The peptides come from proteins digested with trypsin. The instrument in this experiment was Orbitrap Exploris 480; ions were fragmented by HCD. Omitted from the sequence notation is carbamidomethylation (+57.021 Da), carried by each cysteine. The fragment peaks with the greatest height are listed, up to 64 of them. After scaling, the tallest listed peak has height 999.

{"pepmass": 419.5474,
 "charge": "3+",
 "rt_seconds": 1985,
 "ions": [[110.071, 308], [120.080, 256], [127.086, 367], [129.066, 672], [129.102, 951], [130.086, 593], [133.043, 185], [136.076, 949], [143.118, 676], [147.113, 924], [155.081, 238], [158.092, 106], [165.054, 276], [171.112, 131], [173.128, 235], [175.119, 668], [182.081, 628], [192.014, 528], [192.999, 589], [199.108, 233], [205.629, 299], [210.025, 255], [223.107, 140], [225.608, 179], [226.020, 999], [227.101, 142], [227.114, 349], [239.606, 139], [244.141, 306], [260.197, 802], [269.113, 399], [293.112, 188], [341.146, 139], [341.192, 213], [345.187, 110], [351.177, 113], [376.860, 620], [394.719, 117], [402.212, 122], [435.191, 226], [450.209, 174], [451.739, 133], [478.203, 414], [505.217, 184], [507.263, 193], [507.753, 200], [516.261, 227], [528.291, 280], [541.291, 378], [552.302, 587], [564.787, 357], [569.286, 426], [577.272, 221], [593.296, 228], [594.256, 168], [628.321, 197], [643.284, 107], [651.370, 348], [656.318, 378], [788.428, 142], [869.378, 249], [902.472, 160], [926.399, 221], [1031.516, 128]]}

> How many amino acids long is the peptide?
The peptide has 11 residues.

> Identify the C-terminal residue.
That is lysine (K).

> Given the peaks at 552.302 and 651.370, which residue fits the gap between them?
That is a gap of 99.068, so it matches valine (V) (residue mass 99.068).

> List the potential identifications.
AGPENHVYELK - 0.99

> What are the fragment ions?
147.113 y1; 260.197 y2; 552.302 y4; 651.370 y5; 788.428 y6; 394.719 y6 2+; 902.472 y7; 451.739 y7 2+; 1031.516 y8; 516.261 y8 2+; 564.787 y9 2+; 376.860 y9 3+; 593.296 y10 2+; 129.066 b2; 129.102 y1-H2O; 130.086 y1-NH3; 507.753 y8-NH3 2+; 341.146 int PEN; 351.177 int NHV; 478.203 int PENH; 577.272 int PENHV; 110.071 H immonium; 136.076 Y immonium